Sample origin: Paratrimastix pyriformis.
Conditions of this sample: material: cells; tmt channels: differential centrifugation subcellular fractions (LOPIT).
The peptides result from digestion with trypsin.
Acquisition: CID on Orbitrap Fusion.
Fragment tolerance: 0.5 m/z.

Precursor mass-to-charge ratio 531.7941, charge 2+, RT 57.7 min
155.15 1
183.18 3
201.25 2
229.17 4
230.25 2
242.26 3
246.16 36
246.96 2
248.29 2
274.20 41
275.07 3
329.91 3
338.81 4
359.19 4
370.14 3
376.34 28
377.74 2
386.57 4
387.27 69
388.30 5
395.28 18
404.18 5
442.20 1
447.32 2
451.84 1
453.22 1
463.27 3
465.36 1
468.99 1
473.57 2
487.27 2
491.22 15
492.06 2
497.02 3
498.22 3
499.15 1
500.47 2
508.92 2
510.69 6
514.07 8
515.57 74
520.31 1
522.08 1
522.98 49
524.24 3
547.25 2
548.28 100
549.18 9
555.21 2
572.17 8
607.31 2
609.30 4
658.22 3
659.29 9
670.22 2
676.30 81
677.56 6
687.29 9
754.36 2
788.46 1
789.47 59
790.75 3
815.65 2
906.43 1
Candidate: C(cam)LLQGDK(tmt)
Probability correct: 99%
Calculated monoisotopic mass: 1061.5742 Da; Explained intensity: 76%; From protein: Phosphoglycerate kinase (PGK, A0SNX2); Protein positions: 238-244; Species: Paratrimastix pyriformis; Residues whose order the peaks leave open: C1-L2
Peak identities: 548.28: y3; 676.30: y4; 387.27: b3; 789.47: y5; 522.98: prec-18^2; 274.20: b2; 246.16: a2; 376.34: y1; 395.28: y5^2; 491.22: y2; 659.29: y4-17 or a6; 687.29: b6; 549.18: y3+i; 572.17: b5; 388.30: b3+i; 338.81: y4^2; 658.22: y4-18; 498.22: b4-17; 487.27: a4; 492.06: y2+i; 555.21: b5-17; 499.15: b4-17+i